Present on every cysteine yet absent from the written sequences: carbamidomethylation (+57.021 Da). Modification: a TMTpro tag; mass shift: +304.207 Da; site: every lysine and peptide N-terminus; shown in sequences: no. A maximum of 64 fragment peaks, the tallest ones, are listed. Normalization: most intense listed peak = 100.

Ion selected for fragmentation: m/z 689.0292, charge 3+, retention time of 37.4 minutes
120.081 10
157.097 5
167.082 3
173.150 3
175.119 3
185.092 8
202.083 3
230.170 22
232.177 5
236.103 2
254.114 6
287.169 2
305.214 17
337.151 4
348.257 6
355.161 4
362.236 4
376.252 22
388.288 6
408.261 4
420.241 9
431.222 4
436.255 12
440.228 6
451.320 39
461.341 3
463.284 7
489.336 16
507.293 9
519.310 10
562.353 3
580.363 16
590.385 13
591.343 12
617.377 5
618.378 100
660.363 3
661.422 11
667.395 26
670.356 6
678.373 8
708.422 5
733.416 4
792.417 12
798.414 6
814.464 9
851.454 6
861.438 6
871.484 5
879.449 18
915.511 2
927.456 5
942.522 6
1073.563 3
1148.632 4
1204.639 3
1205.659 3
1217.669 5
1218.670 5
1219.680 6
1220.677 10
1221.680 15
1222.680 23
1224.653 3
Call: GTQSNSPSSTFSEK
Posterior probability: 0.99
Modified residues: only the fixed ones
Formula: C75[13C]14H143N19[15N]4O32
Calculated mass: 2064.0621 Da
Intensity explained: 32%
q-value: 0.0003
Measured neutral mass: 2064.066 Da
Residues whose order the peaks leave open: P7-S9
Peaks accounted for:
y1 451.32
y2 580.36
y3 667.40
y4 814.46
y5 915.51
b1 362.24
b2 463.28
b3 591.34
b4 678.37
b5 792.42
b6 879.45
y2-H2O 562.35
b4-H2O 660.36
b6-H2O 861.44
a6 851.45
immonium F 120.08
tag ion 305.21

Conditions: Sample organism: Arabidopsis thaliana. Sample details: material: seedlings; medium: MS solid medium. The enzyme used for digestion was trypsin. The instrument was Q Exactive HF, and the fragmentation method was HCD.